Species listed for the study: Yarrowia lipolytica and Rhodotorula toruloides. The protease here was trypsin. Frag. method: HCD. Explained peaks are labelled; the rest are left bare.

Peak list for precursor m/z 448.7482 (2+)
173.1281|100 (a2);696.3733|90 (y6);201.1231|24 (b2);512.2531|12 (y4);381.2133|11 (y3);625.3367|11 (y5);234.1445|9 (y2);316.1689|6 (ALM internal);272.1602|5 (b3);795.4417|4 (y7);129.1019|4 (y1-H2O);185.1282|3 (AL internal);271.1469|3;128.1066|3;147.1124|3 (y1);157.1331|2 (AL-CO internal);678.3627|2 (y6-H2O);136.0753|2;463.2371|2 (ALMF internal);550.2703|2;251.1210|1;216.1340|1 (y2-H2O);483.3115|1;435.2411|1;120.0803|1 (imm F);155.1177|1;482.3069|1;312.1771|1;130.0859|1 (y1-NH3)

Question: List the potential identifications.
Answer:
1. TVALMFSK | 99%

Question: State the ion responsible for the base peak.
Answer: The ion a2 accounts for m/z 173.1281: the first 2 residues (TV), charge 1+, minus CO.

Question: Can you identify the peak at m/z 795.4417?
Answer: Assignment for m/z 795.4417: y7, i.e. the last 7 residues (VALMFSK), charge 1+.

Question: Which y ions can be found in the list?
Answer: y1, y2, y3, y4, y5, y6 and y7.

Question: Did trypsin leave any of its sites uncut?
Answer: No missed cleavages.